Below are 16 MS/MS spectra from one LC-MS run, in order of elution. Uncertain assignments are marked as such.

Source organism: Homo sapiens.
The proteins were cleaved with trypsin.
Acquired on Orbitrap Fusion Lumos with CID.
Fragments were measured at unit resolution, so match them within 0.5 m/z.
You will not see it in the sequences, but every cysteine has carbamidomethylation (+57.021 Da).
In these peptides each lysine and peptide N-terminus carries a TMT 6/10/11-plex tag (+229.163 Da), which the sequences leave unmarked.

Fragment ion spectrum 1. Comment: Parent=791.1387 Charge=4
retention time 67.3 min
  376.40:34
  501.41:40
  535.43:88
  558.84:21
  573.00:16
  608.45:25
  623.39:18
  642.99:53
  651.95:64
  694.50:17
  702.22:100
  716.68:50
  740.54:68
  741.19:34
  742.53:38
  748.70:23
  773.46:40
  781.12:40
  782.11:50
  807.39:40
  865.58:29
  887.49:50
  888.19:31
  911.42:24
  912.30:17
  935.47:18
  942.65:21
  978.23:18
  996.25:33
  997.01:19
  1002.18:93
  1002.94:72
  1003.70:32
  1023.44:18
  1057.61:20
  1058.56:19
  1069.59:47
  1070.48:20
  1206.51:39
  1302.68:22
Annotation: y5 (501.41), y8(2+) +EKE (558.84), y9(2+) +E (623.39), y12(2+) +EGE (781.12), y16(3+) (702.22), y17(3+) +D (740.54), y19(3+) +AE (807.39), y23(3+) (935.47), b6 (742.53), b8 +AE (942.65), b9 +D (1057.61), b14(2+) (865.58), b17(2+) +GEE (1023.44), b20(3+) +EKE (887.49), b24(3+) (996.25), b21(3+) or y22(3+) (911.42)
Best hit: GAAAIEAEDREEEEGEEEKEAPTGR via the M+1 peak
Confidence: moderate, 80%
Competing matches: none close

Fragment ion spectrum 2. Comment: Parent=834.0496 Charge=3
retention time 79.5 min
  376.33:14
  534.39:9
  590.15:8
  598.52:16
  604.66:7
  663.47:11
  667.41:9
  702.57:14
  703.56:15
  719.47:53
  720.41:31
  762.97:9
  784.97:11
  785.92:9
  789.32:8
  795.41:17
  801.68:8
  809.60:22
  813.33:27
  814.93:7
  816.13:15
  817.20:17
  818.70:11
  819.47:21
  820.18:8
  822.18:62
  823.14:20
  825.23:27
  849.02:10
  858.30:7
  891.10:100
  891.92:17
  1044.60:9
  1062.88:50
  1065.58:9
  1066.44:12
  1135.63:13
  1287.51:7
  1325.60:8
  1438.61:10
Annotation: y1 +K (376.33), y3 +NN (604.66), y4 +D (719.47), y5 +V (818.70), b7 (1065.58), b9 +ME (1325.60), b9(2+) (663.47), b10 +I (1438.61), b13(2+) +ENV (891.10), b16(2+) +DNN (1062.88), y5-17 (801.68), y7-17 (1044.60), y4+i (720.41)
Best hit: SEDCNETMEIENVDNNK via the M+1 peak
Confidence: strong, 85%
Competing matches: none close
Modifications: only the fixed ones; Explained intensity: 43%; Protein match: Very large A-kinase anchor protein (CRYBG3, Q68DQ2); Position in protein: 1447-1463; Species: Homo sapiens; Residues whose order the peaks leave open: S1-T7, M8-E9, E11-N12

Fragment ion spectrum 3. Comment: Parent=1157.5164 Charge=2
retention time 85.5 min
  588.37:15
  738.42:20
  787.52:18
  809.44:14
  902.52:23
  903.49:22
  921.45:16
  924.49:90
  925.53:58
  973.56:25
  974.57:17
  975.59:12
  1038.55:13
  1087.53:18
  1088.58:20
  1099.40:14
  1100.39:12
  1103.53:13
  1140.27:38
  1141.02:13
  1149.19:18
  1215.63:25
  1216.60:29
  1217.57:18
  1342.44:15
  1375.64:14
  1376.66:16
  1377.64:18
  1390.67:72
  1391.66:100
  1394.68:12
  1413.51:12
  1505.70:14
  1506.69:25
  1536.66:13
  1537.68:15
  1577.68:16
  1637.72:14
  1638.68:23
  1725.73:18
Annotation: y7 (921.45), y11 (1390.67), y12 +N(deam) (1505.70), b4 (738.42), b5 +A (809.44), b6 +N(deam) (924.49), b7 +N (1038.55), b10-18 (1375.64), b10-17 (1376.66), b6+i (925.53)
Best hit: YSEEAN(deam)NLIEECEQAER
Confidence: weak, 60%
Competing matches: none close

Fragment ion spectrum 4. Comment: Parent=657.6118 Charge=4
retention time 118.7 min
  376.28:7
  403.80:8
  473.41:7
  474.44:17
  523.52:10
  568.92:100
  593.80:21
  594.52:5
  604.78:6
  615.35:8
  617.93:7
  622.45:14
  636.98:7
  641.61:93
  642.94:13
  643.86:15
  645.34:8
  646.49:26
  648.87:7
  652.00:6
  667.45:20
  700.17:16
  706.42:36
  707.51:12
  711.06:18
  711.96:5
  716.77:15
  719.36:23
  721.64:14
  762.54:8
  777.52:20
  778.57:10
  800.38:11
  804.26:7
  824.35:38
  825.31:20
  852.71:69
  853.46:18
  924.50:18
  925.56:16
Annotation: nothing assigned
Best hit: unidentified

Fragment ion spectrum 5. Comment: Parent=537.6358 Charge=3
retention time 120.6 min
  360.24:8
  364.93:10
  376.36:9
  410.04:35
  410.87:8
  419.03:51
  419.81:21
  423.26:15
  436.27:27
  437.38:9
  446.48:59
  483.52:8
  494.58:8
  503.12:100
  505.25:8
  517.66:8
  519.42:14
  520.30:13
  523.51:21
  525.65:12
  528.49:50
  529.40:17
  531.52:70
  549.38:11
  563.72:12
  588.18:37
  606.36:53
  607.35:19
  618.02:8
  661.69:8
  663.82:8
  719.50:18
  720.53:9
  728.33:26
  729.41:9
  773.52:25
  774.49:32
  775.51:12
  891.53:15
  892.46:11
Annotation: y3 +FNR (436.27), y4 +L (549.38), y5 +G (606.36), y6 +L (719.50), y6(2+) (360.24), b4 (728.33), b5 +Y (891.53), b5(2+) (446.48), b6(2+) +L (503.12), b8(2+) +GL (588.18), b9(2+) +F (661.69), y10-18(2+) (618.02), y3+i (437.38), y5+i (607.35), y6+i (720.53), b4+i (729.41), b5+i (892.46)
Best hit: QEQLYLGLFNR via the M+1 peak
Confidence: strong, 95%
Competing matches: none close
Modifications: only the fixed ones; Explained intensity: 48%; Protein match: SWI/SNF-related matrix-associated actin-dependent regulator of chromatin subfamily A containing DEAD/H box 1 (SMARCAD1, Q9H4L7); Position in protein: 747-757; Species: Homo sapiens; Residues whose order the peaks leave open: Q1-L4, N10-R11

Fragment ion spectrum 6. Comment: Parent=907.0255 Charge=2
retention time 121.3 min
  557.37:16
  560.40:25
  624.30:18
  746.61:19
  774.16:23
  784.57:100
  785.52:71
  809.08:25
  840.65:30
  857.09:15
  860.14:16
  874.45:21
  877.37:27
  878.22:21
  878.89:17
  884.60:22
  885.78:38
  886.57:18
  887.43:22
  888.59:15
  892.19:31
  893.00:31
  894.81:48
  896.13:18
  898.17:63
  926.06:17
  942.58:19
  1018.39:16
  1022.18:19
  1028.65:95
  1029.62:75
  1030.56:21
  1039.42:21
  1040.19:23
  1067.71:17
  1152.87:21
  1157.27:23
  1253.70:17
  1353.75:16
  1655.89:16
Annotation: y3 +PSK (560.40), y4 +W (746.61), y5 +Q (874.45), y7 +PG (1028.65), b3 +IN(deam)V (557.37), b8 (1067.71), b9 +W (1253.70), parent-18(2+) (898.17), y7+i (1029.62)
Best hit: IN(deam)VLDPGQWPSK
Confidence: weak, 40%
Competing matches: INVLDPGQWPSK via the M+1 peak, very weak, 5%

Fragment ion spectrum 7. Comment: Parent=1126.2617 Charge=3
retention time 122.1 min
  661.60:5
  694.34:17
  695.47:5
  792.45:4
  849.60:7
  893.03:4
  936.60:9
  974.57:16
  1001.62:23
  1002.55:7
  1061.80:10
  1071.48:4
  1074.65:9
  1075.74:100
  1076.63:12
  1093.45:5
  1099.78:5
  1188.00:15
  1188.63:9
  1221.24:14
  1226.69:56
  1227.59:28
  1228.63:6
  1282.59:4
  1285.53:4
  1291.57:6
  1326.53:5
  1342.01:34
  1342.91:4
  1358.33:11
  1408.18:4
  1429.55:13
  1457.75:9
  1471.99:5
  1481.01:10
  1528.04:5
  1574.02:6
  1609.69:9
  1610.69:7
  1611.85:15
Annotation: y4 (661.60), y7 +PQD (1001.62), y11(2+) (849.60), y12(2+) +S (893.03), y13(2+) +Y (974.57), y17(2+) (1221.24), y18(2+) +E (1285.53), y19(2+) +L (1342.01), y21(2+) +YD (1481.01), b3 +WYD (694.34), b5 +LE (936.60), b9 (1429.55), b13(2+) (1075.74), b15(2+) +PQ(deam) (1188.63), b19(2+) (1408.18), b20(2+) +V (1457.75), b8-18 (1282.59), a6 (1071.48), b3+i (695.47), y7+i (1002.55)
Best hit: WYDLEYSNEYSLKPQ(deam)PQDVVSK
Confidence: very weak, 35%
Competing matches: WYDLEYSNEYSLKPQPQDVVSK via the M+1 peak, very weak, 30%; WYDLEYSNEYSLKPQPQ(deam)DVVSK, very weak, 25%
Protein match: CCAAT/enhancer-binding protein zeta (CEBPZ, Q03701); Position in protein: 183-204; Species: Homo sapiens

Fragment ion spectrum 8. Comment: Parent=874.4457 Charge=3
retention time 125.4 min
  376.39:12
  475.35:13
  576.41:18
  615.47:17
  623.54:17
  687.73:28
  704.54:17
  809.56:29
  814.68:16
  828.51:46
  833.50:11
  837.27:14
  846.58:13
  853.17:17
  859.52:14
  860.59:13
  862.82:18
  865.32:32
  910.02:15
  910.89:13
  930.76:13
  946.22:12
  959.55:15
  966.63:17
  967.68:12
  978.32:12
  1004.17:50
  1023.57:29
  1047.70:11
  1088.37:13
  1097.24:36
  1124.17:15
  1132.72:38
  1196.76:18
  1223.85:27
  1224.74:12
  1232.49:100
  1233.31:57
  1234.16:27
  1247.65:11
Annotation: y1 +K (376.39), y2 +V (475.35), y3 +T (576.41), y4 +Q (704.54), y6 +YV (966.63), y8(2+) +QE(na) (623.54), y11(2+) +NEE (809.56), y13(2+) +IE (930.76), y14(2+) +F (1004.17), y15(2+) +W (1097.24), y16(2+) +A (1132.72), b8 (1247.65), b11(2+) +EQE(na) (828.51), b12(2+) +Y (910.02), b13(2+) +V (959.55), b14(2+) +Q (1023.57), b3 or b8-18(2+) (615.47), y6+i (967.68)
Best hit: QAWFIENEEQEYVQTVK + a sodium ion in place of a proton (+21.982 Da) (site open)
Confidence: strong, 90%
Competing matches: none close
Protein match: Annexin A1 (ANXA1, P04083); Position in protein: 10-26; Species: Homo sapiens

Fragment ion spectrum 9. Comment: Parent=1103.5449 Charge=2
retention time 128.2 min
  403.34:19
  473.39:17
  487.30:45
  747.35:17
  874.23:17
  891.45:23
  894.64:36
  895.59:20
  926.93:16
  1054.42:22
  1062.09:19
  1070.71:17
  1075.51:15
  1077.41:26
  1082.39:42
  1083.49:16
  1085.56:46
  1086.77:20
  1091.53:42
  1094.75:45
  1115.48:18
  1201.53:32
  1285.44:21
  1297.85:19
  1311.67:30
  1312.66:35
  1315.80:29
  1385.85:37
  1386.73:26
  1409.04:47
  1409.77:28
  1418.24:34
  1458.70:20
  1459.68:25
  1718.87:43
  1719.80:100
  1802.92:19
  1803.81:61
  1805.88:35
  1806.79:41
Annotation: y3 +LDR (403.34), y8 (891.45), y10 +SI (1091.53), y12 +GY (1311.67), y13 +F (1458.70), y15 +PY (1718.87), y16 +S (1805.88), b3 +GIS (487.30), b5 +PY (747.35), b6 +F (894.64), b9 +GYS (1201.53), b11 +IA (1385.85), b15 (1802.92), b6+i (895.59), b11+i (1386.73), y16+i (1806.79)
Best hit: GISPYFGYSIAGNMDLDR via the M+1 peak
Confidence: very strong, 99%
Competing matches: none close
Modifications: only the fixed ones; Explained intensity: 40%; Protein match: Integrin alpha-6 (ITGA6, P23229); Position in protein: 466-483; Species: Homo sapiens; Residues whose order the peaks leave open: G1-I2, P4-Y5, G7-Y8, G12-D15, L16-R18

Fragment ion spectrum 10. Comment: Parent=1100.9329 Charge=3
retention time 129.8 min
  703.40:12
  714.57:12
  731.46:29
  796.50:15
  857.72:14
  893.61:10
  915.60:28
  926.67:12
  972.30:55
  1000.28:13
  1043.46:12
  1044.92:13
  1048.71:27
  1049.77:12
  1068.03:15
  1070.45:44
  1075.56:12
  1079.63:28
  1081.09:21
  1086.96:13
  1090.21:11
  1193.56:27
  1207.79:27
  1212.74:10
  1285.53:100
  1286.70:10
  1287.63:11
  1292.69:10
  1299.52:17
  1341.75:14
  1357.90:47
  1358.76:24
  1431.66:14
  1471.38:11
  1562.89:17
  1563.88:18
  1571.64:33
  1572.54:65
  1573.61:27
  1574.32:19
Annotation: y7 (703.40), y10 +QVL (1043.46), y13 +TNV (1357.90), y17(2+) (1044.92), y21(2+) (1285.53), b4 (731.46), b8 (1212.74), b9 +E (1341.75), b12(2+) +EKD (972.30), b14(2+) +TN (1079.63), b16(2+) +VQ (1193.56), b18(2+) +VL (1299.52), y9 or y15(2+) (915.60), y13+i (1358.76)
Best hit: CLLDRVPEEEKDTNVQVLMVLGAGR via the M+1 peak
Confidence: moderate, 65%
Competing matches: CLLDRVPEEEKDTN(deam)VQVLMVLGAGR, very weak, 15%; CLLDRVPEEEKDTNVQ(deam)VLMVLGAGR, very weak, 5%
Protein match: Protein arginine N-methyltransferase 5 (PRMT5, O14744); Position in protein: 344-368; Species: Homo sapiens

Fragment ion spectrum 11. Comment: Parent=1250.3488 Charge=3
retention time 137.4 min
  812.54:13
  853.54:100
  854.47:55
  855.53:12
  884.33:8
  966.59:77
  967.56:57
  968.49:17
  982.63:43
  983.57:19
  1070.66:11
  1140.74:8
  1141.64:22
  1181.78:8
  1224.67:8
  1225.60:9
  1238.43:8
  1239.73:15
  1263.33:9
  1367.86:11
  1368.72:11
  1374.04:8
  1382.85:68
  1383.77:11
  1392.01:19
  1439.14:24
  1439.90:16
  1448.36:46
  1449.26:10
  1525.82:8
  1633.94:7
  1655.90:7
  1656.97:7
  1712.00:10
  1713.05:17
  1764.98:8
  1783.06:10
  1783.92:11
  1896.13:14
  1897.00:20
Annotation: y8 (853.54), y9 +L (966.59), b6 (812.54), b8 +AV (982.63), b10 +SA (1140.74), b11 +V (1239.73), b12 +Q (1367.86), b16 (1712.00), b17 +A (1783.06), b18 +L (1896.13), y16-17 (1633.94), y25-18(2+) (1181.78), y8+i (854.47), y9+i (967.56), b8+i (983.57), b12+i (1368.72), b17+i (1783.92)
Best hit: AQAALQAVSAVQSGSLALSGGPSNEGTVLPGQSPVLR via the M+2 peak
Confidence: weak, 40%
Competing matches: AQAALQAVSAVQ(deam)SGSLALSGGPSNEGTVLPGQSPVLR via the M+1 peak, very weak, 25%; AQAALQAVSAVQSGSLALSGGPSN(deam)EGTVLPGQSPVLR via the M+1 peak, very weak, 20%
Protein match: Polypyrimidine tract-binding protein 3 (PTBP3, O95758); Position in protein: 147-183; Species: Homo sapiens

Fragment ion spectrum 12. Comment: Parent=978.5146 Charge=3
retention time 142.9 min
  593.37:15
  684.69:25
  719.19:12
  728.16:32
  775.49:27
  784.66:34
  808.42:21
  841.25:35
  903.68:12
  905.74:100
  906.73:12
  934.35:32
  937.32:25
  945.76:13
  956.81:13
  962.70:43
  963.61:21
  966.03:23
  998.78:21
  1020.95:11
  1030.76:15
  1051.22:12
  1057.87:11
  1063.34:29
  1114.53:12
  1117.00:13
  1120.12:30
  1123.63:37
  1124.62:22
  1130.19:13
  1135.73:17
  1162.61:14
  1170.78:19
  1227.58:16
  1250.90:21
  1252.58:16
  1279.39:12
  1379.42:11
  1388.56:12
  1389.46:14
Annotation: y3 +CGK (593.37), y5 +NT (808.42), y8 +GEE (1123.63), y9 +E (1252.58), b10(2+) (684.69), b11(2+) +S (728.16), b12(2+) +L (784.66), b13(2+) +L (841.25), b14(2+) +E (905.74), b15(2+) +G (934.35), b16(2+) +E (998.78), b17(2+) +E (1063.34), b18(2+) +N (1120.12), b19(2+) +T (1170.78), b20(2+) +C (1250.90), b12-18(2+) (775.49), b21(2+) or y21-18(2+) (1279.39), y8+i (1124.62)
Best hit: QCIRPAEIVASLLEGEENTCGK via the M+1 peak
Confidence: very strong, 98%
Competing matches: none close
Modifications: only the fixed ones; Explained intensity: 60%; Protein match: Nucleolar protein 8 (NOL8, Q76FK4); Position in protein: 537-558; Species: Homo sapiens; Residues whose order the peaks leave open: Q1-A10, G21-K22

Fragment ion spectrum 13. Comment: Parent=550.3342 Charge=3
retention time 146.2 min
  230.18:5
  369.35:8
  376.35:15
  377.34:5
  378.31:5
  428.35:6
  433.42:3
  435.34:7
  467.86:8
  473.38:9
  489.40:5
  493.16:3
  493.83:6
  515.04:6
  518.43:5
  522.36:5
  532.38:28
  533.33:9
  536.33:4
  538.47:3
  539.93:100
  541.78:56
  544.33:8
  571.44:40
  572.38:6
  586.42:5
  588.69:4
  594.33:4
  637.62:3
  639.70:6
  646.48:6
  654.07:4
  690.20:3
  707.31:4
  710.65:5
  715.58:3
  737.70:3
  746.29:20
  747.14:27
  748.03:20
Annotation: y1 +K (376.35), y2 +P (473.38), y3 +I (586.42), y4(2+) +E(na) (369.35), y7(2+) +VLE (539.93), y9(2+) +LD (654.07), b3 +ILD (571.44), b7(2+) (532.38), a2 (428.35), parent-18(3+) (544.33), y1+i (377.34), b3+i (572.38)
Best hit: ILDVLEEIPK, carrying a sodium ion in place of a proton (+21.982 Da) at an undetermined site
Confidence: strong, 90%
Competing matches: none close
Protein match: NADH dehydrogenase [ubiquinone] 1 alpha subcomplex subunit 5 (NDUFA5, Q16718); Position in protein: 31-40; Species: Homo sapiens

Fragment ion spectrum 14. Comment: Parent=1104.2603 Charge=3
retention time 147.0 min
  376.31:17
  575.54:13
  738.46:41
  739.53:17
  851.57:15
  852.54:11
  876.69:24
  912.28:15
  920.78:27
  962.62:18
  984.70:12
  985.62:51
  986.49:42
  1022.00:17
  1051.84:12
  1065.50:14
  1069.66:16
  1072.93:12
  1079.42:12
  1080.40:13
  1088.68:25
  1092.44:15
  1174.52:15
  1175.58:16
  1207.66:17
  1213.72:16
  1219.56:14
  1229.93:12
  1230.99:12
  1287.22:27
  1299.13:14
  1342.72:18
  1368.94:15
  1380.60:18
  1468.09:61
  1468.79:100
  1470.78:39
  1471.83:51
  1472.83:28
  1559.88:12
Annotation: y1 +K (376.31), y3 +QA (575.54), y4 +Y (738.46), y5 +L (851.57), y8 +QDI (1207.66), y10 +TY (1471.83), b9 (1213.72), b19(2+) (1174.52), b21(2+) +IL (1287.22), b22(2+) +Y (1368.94), b24(2+) +QA (1468.09), y14(2+) or b15(2+) (920.78), b10 or y21(2+) (1342.72), y4+i (739.53), y10+i (1472.83)
Best hit: N(deam)PNAM(ox)LVNLEEPLASTYQDILYQAK
Confidence: very weak, 25%
Competing matches: NPN(deam)AM(ox)LVNLEEPLASTYQDILYQAK, very weak, 20%; NPNAM(ox)LVNLEEPLASTYQDILYQAK via the M+1 peak, very weak, 20%; NPNAM(ox)LVN(deam)LEEPLASTYQDILYQAK, very weak, 15%
Protein match: Ras GTPase-activating-like protein IQGAP1 (IQGAP1, P46940); Position in protein: 242-266; Species: Homo sapiens

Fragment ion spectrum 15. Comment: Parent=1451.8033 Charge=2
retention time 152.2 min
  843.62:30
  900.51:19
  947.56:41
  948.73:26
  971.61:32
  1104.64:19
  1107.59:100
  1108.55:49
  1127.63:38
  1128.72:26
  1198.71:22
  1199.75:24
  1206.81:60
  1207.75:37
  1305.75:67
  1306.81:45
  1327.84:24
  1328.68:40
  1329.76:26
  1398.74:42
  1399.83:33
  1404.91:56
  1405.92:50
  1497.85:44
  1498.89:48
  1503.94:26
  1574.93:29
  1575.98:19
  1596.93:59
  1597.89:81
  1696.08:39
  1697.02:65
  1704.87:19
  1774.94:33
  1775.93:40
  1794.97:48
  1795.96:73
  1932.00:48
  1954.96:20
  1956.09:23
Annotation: y6 (947.56), y7 +C (1107.59), y8 +V (1206.81), y9 +V (1305.75), y10 +V (1404.91), y11 +V (1503.94), y12 +A (1574.93), y14 +AE (1774.94), b7 (900.51), b8 +A (971.61), b10 +GV (1127.63), b11 +A (1198.71), b12 +E (1327.84), b13 +A (1398.74), b14 +V (1497.85), b15 +V (1596.93), b16 +V (1696.08), b17 +V (1794.97), b18 +C (1954.96), b6 or y13-18(2+) (843.62), y6+i (948.73), y7+i (1108.55), b10+i (1128.72), y8+i (1207.75), y9+i (1306.81), b13+i (1399.83), y10+i (1405.92), b14+i (1498.89), y12+i (1575.98), y14+i (1775.93), b18+i (1956.09)
Best hit: GLLCGLGAGVAEAVVVVCPMETIK via the M+1 peak
Confidence: very strong, 99%
Competing matches: none close
Modifications: only the fixed ones; Explained intensity: 76%; Protein match: Tricarboxylate transport protein, mitochondrial (SLC25A1, P53007); Position in protein: 124-147; Species: Homo sapiens; Residues whose order the peaks leave open: G1-G7, G9-V10, P19-K24

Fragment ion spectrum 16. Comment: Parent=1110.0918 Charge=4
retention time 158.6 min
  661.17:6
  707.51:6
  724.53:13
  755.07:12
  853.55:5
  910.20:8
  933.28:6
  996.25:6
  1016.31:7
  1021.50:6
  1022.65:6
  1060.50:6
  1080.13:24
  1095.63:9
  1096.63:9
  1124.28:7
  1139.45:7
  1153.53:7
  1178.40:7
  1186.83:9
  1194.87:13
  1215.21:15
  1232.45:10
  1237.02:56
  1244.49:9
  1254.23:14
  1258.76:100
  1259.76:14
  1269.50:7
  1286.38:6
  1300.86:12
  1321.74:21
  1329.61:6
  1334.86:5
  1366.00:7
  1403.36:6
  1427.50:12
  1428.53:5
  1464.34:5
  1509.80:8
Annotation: y4 (707.51), y7 +SLD (1022.65), y9(2+) +KE (755.07), y18(2+) (1286.38), b4 (661.17), b8 (1178.40), b12(2+) (933.28), b21(2+) (1464.34), b15(2+) or b22(3+) (1095.63)
Best hit: NMADLMWSTVKEPLDTTLCFDKESLDLAFK via the M+2 peak
Confidence: weak, 60%
Competing matches: none close